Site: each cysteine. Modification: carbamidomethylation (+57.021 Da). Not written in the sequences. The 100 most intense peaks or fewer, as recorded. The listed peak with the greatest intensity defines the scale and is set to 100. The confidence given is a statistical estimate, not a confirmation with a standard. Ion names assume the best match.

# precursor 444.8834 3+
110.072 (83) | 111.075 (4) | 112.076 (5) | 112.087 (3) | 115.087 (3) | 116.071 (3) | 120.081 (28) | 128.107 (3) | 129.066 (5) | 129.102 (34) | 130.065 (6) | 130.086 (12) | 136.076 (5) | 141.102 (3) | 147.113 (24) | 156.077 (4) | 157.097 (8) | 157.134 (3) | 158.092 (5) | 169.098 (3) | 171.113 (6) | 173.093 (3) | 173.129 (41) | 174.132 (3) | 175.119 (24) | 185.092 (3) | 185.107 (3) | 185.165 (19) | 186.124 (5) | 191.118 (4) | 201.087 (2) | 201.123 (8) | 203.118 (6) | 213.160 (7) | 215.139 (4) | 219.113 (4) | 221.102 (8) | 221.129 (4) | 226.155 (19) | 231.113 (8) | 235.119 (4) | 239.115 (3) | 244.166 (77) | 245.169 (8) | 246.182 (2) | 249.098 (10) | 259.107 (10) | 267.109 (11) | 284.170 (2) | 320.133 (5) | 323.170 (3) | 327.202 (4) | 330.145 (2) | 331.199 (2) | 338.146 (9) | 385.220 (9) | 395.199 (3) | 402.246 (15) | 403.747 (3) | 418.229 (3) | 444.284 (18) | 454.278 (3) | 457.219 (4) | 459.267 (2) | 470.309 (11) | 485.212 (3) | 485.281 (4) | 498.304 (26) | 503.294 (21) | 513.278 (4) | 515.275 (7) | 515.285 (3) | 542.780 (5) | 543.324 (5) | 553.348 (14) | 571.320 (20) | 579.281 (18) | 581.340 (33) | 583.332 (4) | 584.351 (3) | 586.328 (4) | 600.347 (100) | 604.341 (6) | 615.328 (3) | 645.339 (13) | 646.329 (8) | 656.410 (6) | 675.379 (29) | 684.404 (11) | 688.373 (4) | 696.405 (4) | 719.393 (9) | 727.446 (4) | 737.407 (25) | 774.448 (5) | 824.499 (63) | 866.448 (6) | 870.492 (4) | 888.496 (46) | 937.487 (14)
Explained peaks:
175.119 y1
402.246 y4
503.294 y5
600.347 y6
737.407 y7
866.448 y8
937.487 y9
542.780 y10^2
158.092 y1-17
385.220 y4-17
485.281 y5-18
719.393 y7-18
185.092 b2-64
320.133 AEH-18 internal
338.146 AEH internal
485.212 FAEH internal
110.072 immonium H
112.087 immonium R-17
120.081 immonium F
111.075 immonium H iso1
Assignment: M(+15.99)TFAEHPTGGLR [99%]
Modifications: oxidation on M1
Theoretical neutral mass: 1331.6292 Da
Precursor error: -0.6 ppm
Backbone bonds with an ion: 8 of 11
Measured neutral mass: 1331.628 Da
Stretches of unproven order: M1-T2, G9-L11

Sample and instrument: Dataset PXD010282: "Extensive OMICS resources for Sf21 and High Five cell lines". Organisms in this study: Spodoptera frugiperda and Trichoplusia ni. The sample: strain: Sf21; material: cells; extract: tryptic peptides, high pH reversed-phase prefractionated; method: MaxQuant Andromeda peak list, HCD FTMS. Enzymatic digestion was performed using trypsin. Fragments with a clear isotope pattern were recalculated as singly charged ions.